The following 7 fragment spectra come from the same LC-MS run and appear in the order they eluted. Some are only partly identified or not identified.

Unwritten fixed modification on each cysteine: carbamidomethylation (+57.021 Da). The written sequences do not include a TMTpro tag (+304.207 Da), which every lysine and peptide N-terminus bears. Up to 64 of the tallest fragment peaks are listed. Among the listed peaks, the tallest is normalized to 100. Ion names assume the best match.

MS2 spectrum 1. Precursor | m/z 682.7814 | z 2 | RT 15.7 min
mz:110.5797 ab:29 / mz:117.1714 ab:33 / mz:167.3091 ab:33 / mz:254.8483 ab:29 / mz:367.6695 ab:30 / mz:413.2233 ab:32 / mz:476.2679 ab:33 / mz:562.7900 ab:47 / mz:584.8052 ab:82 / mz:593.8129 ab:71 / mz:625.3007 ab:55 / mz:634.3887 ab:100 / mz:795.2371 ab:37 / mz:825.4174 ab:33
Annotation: 413.2233 y3, 625.3007 y5
Proposed peptides:
1) S[+79.9663]TS[+79.9663]PDHTR (confidence 70%)
2) ST[+79.9663]S[+79.9663]PDHTR (confidence 15%)

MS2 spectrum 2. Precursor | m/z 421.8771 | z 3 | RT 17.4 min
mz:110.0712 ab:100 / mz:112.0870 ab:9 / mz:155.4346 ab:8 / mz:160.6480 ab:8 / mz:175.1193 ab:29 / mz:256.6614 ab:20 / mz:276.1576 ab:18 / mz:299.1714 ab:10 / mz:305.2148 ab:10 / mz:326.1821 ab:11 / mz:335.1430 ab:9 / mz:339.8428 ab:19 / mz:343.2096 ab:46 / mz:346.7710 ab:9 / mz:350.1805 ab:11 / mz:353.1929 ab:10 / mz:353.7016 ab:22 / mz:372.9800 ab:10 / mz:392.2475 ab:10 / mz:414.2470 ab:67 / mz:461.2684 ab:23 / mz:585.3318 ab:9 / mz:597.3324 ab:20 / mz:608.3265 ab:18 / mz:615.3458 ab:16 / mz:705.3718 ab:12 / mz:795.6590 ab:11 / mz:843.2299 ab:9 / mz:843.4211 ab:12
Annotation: 110.0712 H immonium, 112.0870 R-NH3 immonium, 175.1193 y1, 276.1576 y5++, 305.2148 tag ion, 326.1821 y3-NH3, 343.2096 y3, 353.1929 y7++, 392.2475 b1, 414.2470 y4, 461.2684 b2-H3PO4, 608.3265 y6, 615.3458 b4-H3PO4
Proposed peptides:
1) SS[+79.9663]PGHAPAR (confidence 98%)

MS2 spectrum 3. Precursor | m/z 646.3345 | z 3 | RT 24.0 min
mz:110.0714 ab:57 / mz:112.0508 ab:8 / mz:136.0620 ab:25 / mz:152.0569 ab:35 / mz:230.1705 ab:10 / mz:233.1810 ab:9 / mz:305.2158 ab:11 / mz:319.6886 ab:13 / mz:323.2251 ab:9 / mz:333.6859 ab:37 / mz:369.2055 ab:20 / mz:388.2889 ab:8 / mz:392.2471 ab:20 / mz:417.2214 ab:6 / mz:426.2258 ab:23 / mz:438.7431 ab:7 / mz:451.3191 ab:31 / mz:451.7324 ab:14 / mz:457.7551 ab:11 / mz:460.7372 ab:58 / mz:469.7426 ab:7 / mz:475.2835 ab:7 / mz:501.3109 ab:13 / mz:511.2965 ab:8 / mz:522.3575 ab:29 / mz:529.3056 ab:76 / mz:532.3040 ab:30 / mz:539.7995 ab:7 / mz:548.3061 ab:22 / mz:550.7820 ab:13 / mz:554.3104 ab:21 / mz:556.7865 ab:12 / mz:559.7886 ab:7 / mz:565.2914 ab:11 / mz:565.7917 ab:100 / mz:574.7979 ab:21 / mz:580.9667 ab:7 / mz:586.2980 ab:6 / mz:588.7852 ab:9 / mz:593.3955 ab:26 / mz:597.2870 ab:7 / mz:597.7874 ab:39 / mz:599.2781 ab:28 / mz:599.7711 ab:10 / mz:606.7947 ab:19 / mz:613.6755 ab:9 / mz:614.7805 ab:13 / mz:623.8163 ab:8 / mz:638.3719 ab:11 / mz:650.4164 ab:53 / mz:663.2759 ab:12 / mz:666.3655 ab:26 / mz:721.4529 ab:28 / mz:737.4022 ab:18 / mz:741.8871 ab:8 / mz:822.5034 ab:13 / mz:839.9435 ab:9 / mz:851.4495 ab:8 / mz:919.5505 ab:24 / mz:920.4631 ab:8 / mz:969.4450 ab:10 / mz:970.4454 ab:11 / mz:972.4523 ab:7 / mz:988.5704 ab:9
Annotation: 110.0714 H immonium, 305.2158 tag ion, 333.6859 b3++, 369.2055 b4++, 392.2471 b1, 417.2214 b5-H2O++, 426.2258 b5++, 451.3191 y1, 460.7372 b6-H3PO4++, 501.3109 a2, 511.2965 b2-H2O, 522.3575 y2, 529.3056 b2, 559.7886 b8-H3PO4++, 593.3955 y3, 599.7711 b8-H2O++, 613.6755 precursor-H3PO4+++, 623.8163 b10-H3PO4++, 638.3719 a3, 650.4164 y4, 666.3655 b3, 721.4529 y5, 737.4022 b4, 822.5034 y6, 851.4495 b5, 919.5505 y7, 920.4631 b6-H3PO4, 988.5704 y8-H3PO4
Proposed peptides:
1) SHHANS[+79.9663]PTAGAAK (confidence 99%)

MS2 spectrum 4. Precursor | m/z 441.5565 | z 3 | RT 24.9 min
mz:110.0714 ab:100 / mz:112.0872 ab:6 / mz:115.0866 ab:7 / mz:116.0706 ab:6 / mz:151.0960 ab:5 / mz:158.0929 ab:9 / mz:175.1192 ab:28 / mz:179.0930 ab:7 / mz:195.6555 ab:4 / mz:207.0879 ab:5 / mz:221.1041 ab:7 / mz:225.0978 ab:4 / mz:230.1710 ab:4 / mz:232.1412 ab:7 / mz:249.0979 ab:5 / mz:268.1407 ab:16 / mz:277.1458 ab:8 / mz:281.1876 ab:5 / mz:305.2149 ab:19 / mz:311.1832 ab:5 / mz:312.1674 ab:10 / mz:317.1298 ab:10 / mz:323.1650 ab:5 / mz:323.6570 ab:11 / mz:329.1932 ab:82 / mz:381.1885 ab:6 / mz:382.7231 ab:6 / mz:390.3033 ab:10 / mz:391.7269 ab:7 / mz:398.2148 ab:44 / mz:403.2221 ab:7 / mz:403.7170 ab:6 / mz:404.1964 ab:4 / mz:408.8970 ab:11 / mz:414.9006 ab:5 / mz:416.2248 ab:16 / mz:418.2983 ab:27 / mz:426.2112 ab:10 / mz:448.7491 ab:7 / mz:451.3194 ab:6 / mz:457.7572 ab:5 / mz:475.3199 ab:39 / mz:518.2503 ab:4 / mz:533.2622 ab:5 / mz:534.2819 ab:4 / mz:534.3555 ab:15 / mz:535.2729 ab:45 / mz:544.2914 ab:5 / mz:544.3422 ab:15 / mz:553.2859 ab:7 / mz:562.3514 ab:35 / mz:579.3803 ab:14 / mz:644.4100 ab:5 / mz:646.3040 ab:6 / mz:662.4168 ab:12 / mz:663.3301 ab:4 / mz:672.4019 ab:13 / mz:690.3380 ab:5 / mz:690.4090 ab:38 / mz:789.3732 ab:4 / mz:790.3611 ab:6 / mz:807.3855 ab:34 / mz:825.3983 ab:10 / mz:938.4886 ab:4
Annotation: 110.0714 H immonium, 112.0872 R-NH3 immonium, 158.0929 y1-NH3, 175.1192 y1, 232.1412 y2, 268.1407 y5-H3PO4++, 305.2149 tag ion, 311.1832 y3-H2O, 312.1674 y3-NH3, 317.1298 y5++, 329.1932 y3, 390.3033 a1, 398.2148 y4-H3PO4, 404.1964 y8-H3PO4++, 408.8970 precursor-H3PO4+++, 418.2983 b1, 448.7491 b6-H3PO4++, 475.3199 b2, 534.3555 a3, 535.2729 y5-H3PO4, 544.3422 b3-H2O, 562.3514 b3, 662.4168 a4, 663.3301 y6-H3PO4, 672.4019 b4-H2O, 690.4090 b4, 807.3855 y8-H3PO4
Proposed peptides:
1) LGSQHS[+79.9663]PGR (confidence 99%)

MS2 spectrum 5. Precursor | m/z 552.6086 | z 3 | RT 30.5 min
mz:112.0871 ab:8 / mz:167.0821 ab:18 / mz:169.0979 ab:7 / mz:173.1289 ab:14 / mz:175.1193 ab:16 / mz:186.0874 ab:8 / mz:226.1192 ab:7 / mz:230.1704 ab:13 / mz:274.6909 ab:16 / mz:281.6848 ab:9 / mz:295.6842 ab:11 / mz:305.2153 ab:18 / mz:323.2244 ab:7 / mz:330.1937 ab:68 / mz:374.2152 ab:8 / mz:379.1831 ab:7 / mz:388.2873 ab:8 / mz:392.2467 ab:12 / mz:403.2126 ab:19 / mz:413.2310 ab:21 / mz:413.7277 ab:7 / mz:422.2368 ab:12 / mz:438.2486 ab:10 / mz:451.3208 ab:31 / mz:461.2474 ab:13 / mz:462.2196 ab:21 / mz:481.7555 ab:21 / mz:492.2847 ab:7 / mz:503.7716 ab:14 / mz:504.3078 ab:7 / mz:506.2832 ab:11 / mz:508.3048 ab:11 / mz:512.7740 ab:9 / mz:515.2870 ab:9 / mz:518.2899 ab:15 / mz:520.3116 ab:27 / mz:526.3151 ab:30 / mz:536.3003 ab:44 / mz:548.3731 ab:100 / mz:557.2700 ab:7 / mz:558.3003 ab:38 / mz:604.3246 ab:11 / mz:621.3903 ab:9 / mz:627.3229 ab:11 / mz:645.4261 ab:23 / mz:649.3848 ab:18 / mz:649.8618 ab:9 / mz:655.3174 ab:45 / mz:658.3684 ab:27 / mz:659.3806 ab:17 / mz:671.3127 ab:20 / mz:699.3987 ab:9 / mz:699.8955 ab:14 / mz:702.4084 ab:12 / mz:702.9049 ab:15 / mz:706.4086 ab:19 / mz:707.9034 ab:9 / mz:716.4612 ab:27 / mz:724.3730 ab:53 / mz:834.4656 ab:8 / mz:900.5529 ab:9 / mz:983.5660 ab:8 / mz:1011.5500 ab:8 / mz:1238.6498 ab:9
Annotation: 112.0871 R-NH3 immonium, 175.1193 y1, 305.2153 tag ion, 374.2152 y3, 392.2467 b1, 461.2474 y4, 508.3048 a3, 518.2899 b3-H2O, 536.3003 b3, 558.3003 y5, 621.3903 a4, 627.3229 y6-H3PO4, 649.3848 b4, 706.4086 b5, 724.3730 y7-H3PO4, 834.4656 b6
Proposed peptides:
1) SGSLGQPS[+79.9663]PSAQR (confidence 99%)

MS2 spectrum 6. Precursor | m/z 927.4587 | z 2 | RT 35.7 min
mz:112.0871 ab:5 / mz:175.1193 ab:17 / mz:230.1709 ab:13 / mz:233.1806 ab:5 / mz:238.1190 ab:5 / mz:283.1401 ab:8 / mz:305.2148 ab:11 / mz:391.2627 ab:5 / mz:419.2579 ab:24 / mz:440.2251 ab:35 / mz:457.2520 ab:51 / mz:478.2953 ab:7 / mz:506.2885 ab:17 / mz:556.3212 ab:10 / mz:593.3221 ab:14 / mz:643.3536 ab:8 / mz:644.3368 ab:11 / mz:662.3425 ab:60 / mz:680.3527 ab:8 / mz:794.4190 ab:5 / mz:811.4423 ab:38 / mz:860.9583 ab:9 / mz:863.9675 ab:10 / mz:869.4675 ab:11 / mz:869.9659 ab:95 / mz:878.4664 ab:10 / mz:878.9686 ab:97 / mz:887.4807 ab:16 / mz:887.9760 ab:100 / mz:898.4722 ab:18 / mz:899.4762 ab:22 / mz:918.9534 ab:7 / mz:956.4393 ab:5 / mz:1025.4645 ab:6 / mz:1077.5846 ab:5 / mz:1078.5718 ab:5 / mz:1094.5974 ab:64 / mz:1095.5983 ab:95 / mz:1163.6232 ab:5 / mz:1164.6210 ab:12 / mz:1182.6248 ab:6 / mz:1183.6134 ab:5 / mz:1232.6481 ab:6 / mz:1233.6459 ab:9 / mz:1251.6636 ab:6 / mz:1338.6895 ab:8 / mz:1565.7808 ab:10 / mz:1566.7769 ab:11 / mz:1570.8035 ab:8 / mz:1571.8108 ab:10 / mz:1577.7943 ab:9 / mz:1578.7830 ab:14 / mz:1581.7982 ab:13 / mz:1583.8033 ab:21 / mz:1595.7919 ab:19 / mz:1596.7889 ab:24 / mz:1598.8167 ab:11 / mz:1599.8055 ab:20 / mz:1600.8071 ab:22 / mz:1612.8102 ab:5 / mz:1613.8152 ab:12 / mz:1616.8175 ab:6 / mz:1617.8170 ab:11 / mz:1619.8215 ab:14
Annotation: 112.0871 R-NH3 immonium, 175.1193 y1, 283.1401 internal PGQ, 305.2148 tag ion, 391.2627 a1, 419.2579 b1, 440.2251 y4-NH3, 457.2520 y4, 478.2953 a2, 506.2885 b2, 556.3212 y5, 593.3221 b3, 643.3536 y6, 662.3425 b4-H3PO4, 794.4190 y8-NH3, 811.4423 y8, 878.4664 precursor-H3PO4++, 898.4722 y9, 918.9534 precursor-NH3++, 956.4393 b6, 1025.4645 b7-H2O, 1094.5974 y11, 1163.6232 y12-H3PO4
Proposed peptides:
1) NSSS[+79.9663]PVSPASVPGQR (confidence 99%)

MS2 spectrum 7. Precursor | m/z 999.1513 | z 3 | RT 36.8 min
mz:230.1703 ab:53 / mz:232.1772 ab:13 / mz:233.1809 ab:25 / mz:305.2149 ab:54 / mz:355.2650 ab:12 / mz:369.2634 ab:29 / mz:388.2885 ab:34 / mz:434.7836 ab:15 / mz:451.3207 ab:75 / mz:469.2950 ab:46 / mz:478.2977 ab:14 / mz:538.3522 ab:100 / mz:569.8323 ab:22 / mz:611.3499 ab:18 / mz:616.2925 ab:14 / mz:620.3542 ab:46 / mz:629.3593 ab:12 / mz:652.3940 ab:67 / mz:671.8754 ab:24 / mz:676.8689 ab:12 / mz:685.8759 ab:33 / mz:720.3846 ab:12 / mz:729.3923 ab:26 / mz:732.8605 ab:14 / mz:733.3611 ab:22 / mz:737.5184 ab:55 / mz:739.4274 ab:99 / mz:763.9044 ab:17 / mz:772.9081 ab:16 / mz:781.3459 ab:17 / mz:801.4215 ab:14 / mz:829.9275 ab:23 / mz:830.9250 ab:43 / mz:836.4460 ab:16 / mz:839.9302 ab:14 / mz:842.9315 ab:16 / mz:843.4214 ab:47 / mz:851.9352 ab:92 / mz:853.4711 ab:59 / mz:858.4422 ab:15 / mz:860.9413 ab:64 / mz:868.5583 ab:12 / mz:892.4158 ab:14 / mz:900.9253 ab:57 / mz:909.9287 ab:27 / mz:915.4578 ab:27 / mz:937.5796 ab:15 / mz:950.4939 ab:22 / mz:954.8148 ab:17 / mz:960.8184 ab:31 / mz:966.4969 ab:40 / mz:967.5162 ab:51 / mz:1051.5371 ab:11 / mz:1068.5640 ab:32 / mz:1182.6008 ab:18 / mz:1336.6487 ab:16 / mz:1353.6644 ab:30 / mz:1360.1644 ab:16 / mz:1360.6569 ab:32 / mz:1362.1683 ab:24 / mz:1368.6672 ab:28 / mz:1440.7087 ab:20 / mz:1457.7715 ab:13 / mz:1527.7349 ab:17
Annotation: 305.2149 tag ion, 369.2634 b1++, 434.7836 b2++, 451.3207 y1, 469.2950 b3-H2O++, 478.2977 b3++, 538.3522 y2, 569.8323 b6-H3PO4++, 620.3542 b7-H3PO4++, 652.3940 y3, 685.8759 b8-H3PO4++, 729.3923 b9-H3PO4++, 737.5184 b1, 739.4274 y4, 772.9081 b10-H3PO4++, 801.4215 b11-H3PO4++, 829.9275 b12-H3PO4++, 836.4460 y5-NH3, 853.4711 y5, 858.4422 b13-H3PO4++, 868.5583 b2, 915.4578 b14-H3PO4++, 937.5796 b3-H2O, 950.4939 y6-NH3, 966.4969 precursor-H3PO4+++, 967.5162 y6, 1051.5371 y7-NH3, 1068.5640 y7, 1182.6008 y8, 1336.6487 y11-NH3, 1353.6644 y11, 1440.7087 y12, 1457.7715 b9-H3PO4, 1527.7349 y13
Proposed peptides:
1) KMSGGS[+79.9663]TMSSGGGNTNNSNSK (confidence 70%)
2) KMS[+79.9663]GGSTMSSGGGNTNNSNSK (confidence 20%)

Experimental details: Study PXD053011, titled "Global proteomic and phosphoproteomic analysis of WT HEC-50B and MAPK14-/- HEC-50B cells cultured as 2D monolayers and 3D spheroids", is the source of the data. The sample was taken from Homo sapiens. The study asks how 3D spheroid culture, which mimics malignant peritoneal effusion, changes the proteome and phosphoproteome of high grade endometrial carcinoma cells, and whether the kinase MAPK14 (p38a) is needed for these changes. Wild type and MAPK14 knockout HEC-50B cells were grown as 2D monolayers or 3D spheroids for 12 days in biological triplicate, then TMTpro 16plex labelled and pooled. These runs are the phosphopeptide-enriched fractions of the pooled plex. The sample: strain: HEC-50B; material: cells; time: 12 days culture; extract: phosphopeptides (Fe-NTA enrichment); mixed conditions: wild type and MAPK14 knockout, 2D monolayer and 3D spheroid; fraction: 3. The digesting enzyme was trypsin. Acquired on Orbitrap Exploris 480 with HCD.